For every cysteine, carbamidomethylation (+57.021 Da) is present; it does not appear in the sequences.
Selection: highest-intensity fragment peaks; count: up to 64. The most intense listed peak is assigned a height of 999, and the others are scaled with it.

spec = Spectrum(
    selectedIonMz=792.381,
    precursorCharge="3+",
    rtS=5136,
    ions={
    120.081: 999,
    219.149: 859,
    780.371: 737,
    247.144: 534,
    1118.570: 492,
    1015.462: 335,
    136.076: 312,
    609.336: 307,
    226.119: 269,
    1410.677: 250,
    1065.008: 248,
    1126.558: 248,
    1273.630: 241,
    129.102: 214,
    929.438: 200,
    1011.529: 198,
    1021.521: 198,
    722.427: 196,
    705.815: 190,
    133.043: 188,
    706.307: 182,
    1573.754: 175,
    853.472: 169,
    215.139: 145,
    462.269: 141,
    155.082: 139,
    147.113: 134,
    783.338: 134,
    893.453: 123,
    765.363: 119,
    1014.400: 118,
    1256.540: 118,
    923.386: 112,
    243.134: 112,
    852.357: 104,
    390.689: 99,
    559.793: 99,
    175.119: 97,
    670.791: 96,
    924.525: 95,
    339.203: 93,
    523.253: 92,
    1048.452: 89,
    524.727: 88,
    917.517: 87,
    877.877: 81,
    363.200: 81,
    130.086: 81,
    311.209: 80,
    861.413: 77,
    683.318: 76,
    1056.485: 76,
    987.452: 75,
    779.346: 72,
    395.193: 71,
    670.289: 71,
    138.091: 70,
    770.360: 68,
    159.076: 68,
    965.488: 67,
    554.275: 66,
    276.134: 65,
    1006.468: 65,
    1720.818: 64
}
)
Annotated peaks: 120.081 (immonium F), 136.076 (immonium Y), 159.076 (SA internal), 175.119 (y1), 219.149 (a2), 247.144 (b2), 363.200 (y3), 462.269 (y4), 609.336 (y5), 722.427 (y6), 853.472 (y7), 929.438 (y15++), 1006.468 (y17-H2O++), 1011.529 (y9), 1015.462 (y17++), 1056.485 (y18-NH3++), 1065.008 (y18++), 1126.558 (y10), 1273.630 (y11), 1410.677 (y12), 1573.754 (y13), 1720.818 (y14)
Proposed sequence: VFVGN(deam)HFYHFDSAMLFVTSR
Chance of being right: 95%
Matched intensity: 51%
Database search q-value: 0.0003
Precursor neutral mass: 2374.121 Da

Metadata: The sample under study is from Dicentrarchus labrax. Recorded for this sample: material: blood serum. The digesting enzyme was trypsin. Instrument: Orbitrap Exploris 480.